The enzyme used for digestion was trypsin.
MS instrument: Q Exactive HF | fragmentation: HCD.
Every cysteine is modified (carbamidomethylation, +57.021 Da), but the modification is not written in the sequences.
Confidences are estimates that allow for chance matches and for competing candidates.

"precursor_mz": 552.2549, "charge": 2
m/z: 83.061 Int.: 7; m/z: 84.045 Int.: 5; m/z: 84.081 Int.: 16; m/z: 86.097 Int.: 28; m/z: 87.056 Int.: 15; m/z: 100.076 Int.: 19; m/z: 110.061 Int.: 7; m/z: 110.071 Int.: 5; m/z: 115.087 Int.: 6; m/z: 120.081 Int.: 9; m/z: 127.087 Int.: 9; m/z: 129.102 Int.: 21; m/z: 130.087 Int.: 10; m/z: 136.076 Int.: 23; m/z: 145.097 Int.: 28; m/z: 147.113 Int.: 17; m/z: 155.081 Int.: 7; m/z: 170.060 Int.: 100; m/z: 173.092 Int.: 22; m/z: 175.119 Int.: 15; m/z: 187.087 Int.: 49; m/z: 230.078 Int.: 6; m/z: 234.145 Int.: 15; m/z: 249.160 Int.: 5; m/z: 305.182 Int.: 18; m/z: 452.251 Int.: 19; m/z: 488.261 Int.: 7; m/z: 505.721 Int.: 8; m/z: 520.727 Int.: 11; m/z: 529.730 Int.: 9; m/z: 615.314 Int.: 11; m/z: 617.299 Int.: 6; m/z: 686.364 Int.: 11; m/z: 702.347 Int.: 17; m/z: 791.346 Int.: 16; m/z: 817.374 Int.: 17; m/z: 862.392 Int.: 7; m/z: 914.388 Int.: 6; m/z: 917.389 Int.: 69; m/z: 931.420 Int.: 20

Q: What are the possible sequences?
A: ATNDSYFASK (very high)

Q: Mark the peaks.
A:
84.081 immonium K-NH3
87.056 immonium N
120.081 immonium F
129.102 y1-H2O
130.087 y1-NH3
136.076 immonium Y
145.097 a2
147.113 y1
155.081 b2-H2O
173.092 b2
234.145 y2
305.182 y3
452.251 y4
615.314 y5
702.347 y6
817.374 y7
914.388 y8-NH3
931.420 y8

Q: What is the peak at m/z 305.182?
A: The peak at m/z 305.182 is assigned to y3, which represents the last 3 residues (ASK), charge 1+.

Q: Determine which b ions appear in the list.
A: b2.